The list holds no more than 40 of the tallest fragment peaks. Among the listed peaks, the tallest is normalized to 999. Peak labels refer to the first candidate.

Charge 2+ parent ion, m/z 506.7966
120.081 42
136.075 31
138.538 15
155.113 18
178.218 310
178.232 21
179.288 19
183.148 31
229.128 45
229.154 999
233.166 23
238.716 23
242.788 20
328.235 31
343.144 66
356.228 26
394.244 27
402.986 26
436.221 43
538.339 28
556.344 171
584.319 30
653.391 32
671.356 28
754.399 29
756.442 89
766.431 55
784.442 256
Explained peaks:
mz,ion
229.154,y2
328.235,a2
356.228,b2
538.339,b4-18
556.344,b4
653.391,b5
756.442,a6
766.431,b6-18
784.442,b6
Candidates:
1. K(gg)LSLPMPI [0.99]
Modified residues: a diglycine remnant of ubiquitin on K1 | Elemental formula: C46H81N11O12S | Calculated mass: 1011.5787 Da | Error: -0.0 ppm | Intensity explained: 67% | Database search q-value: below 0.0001 | Protein: ER lumen protein-retaining receptor 3 (KDELR3, O43731) | Taxon: Homo sapiens | Measured neutral mass: 1011.579 Da

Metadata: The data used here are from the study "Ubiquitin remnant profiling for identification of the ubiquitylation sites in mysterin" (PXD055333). Species sampled: Homo sapiens. Sample conditions: strain: HEK293T; material: cells; extract: K-ε-GG ubiquitin remnant peptide enrichment. Digestion of the proteins employed trypsin. Mass spectrometer Orbitrap Fusion Lumos, fragmentation HCD.